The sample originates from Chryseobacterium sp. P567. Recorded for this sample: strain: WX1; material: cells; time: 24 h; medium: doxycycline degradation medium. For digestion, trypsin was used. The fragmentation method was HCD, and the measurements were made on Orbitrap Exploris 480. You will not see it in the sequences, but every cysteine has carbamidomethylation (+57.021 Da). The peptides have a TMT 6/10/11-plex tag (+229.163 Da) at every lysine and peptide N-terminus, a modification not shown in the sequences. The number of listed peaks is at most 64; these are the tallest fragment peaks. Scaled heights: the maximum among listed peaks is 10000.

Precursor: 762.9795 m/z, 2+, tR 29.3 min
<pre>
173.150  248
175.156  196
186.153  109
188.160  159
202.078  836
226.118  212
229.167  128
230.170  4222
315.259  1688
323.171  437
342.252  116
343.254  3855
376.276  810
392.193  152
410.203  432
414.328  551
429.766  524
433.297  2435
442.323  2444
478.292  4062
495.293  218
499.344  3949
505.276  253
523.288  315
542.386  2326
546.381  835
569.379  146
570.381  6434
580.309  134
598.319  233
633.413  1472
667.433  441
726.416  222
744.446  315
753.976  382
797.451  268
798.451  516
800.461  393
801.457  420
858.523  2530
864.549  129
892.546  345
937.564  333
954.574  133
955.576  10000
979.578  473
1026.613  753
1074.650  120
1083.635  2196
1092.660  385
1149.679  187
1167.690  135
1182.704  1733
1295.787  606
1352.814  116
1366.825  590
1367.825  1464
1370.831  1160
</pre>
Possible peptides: {"LVGAPPQSIGK": "99%"}
Modifications: only the fixed ones | Theoretical neutral mass: 1523.9441 Da | Intensity explained: 87% | Cleavages seen: 9 of 10 | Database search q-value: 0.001 | Precursor neutral mass: 1523.944 Da | Order taken from the database: P6-Q7
Ions assigned: 955.576 -> y7; 570.381 -> b4; 230.170 -> tag ion; 478.292 -> y7 2+; 499.344 -> b3; 343.254 -> b1; 858.523 -> y6; 442.323 -> b2; 433.297 -> y2; 542.386 -> a4; 1083.635 -> y9; 1182.704 -> y10; 315.259 -> a1; 633.413 -> y4; 546.381 -> y3; 376.276 -> y1; 1026.613 -> y8; 414.328 -> a2; 429.766 -> y6 2+; 979.578 -> b8; 667.433 -> b5; 323.171 -> internal PPQ; 410.203 -> internal PPQS; 1092.660 -> b9; 753.976 -> prec-H2O 2+; 892.546 -> b7; 937.564 -> y7-H2O; 523.288 -> internal PPQSI; 744.446 -> y5-NH3; 226.118 -> internal PQ; 1149.679 -> b10; 580.309 -> internal PPQSIG; 864.549 -> a7; 1074.650 -> b9-H2O